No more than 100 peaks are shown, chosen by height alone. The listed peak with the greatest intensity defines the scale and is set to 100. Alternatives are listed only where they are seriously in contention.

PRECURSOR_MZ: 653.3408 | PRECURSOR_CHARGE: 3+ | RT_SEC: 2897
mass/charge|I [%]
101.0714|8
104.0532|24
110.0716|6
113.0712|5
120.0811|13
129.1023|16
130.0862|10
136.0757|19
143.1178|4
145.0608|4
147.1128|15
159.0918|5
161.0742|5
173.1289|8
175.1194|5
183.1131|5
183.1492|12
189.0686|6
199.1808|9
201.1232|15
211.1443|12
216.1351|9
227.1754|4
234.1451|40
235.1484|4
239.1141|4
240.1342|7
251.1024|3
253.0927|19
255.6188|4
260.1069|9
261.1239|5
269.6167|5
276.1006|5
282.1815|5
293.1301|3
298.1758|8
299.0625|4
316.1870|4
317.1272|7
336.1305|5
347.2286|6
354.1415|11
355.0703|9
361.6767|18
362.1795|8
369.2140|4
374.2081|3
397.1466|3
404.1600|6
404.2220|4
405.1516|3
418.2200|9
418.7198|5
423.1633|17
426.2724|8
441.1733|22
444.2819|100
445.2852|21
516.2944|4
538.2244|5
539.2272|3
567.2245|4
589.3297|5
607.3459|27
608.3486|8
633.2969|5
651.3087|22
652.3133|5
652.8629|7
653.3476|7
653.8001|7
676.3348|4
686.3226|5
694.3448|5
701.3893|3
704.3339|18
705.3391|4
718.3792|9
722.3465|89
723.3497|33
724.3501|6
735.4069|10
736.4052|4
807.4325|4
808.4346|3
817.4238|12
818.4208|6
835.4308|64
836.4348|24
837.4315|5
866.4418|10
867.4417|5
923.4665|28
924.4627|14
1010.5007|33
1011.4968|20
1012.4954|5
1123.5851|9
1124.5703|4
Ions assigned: 147.1128 [y(1) +K], 234.1451 [y(2) +S], 347.2286 [y(3) +L], 444.2819 [y(4) +P], 607.3459 [y(5) +Y], 735.4069 [y(6) +Q], 866.4418 [y(7) +M], 923.4665 [y(8) +G], 1010.5007 [y(9) +S], 1123.5851 [y(10) +I], 253.0927 [b(2) +DH], 354.1415 [b(3) +T], 441.1733 [b(4) +S], 538.2244 [b(5) +P], 269.6167 [b(5)++], 651.3087 [b(6) +L], 722.3465 [b(7) +A], 361.6767 [b(7)++], 835.4308 [b(8) +I], 418.2200 [b(8)++], 676.3348 [b(13)++], 129.1023 [y(1)-H2O], 130.0862 [y(1)-NH3], 216.1351 [y(2)-H2O], 426.2724 [y(4)-H2O], 589.3297 [y(5)-H2O], 718.3792 [y(6)-NH3], 336.1305 [b(3)-H2O], 423.1633 [b(4)-H2O], 633.2969 [b(6)-H2O], 704.3339 [b(7)-H2O], 817.4238 [b(8)-H2O], 807.4325 [a(8)], 145.0608 [int SG], 161.0742 [int GM-CO], 173.1289 [int IS-CO], 183.1131 [int IS-H2O], 183.1492 [int PL-CO], 189.0686 [int GM], 199.1808 [int II-CO], 201.1232 [int IS], 211.1443 [int PL], 227.1754 [int II], 239.1141 [int HT], 260.1069 [int MQ], 261.1239 [int YP], 276.1006 [int SGM], 282.1815 [int PLA], 298.1758 [int SPL], 317.1272 [int GMQ], 369.2140 [int SPLA], 374.2081 [int YPL], 404.1600 [int SGMQ], 101.0714 [Q immonium], 104.0532 [M immonium], 110.0716 [H immonium], 136.0757 [Y immonium], 235.1484 [y(2) M+1], 362.1795 [b(7)++ M+1], 418.7198 [b(8)++ M+1], 445.2852 [y(4) M+1], 539.2272 [b(5) M+1], 608.3486 [y(5) M+1], 652.3133 [b(6) M+1], 705.3391 [b(7)-H2O M+1], 723.3497 [b(7) M+1], 724.3501 [b(7) M+2], 736.4052 [y(6) M+1], 808.4346 [a(8) M+1], 818.4208 [b(8)-H2O M+1], 836.4348 [b(8) M+1], 837.4315 [b(8) M+2], 867.4417 [y(7) M+1], 924.4627 [y(8) M+1], 1011.4968 [y(9) M+1], 1012.4954 [y(9) M+2]
Proposed peptide: DHTSPLAIISGMQYPLSK, probability 99%
Modified residues: none
Chemical formula: C87H140N22O27S
Calculated mass: 1956.9979 Da
Share of listed intensity explained: 89%
Observed mass: 1957.001 Da

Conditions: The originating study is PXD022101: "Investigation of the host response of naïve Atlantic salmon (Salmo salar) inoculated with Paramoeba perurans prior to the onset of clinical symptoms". Organism of origin: Salmo salar. Conditions of this sample: material: blood serum. The enzyme used for digestion was trypsin. Spectra were recorded on Q Exactive using HCD fragmentation.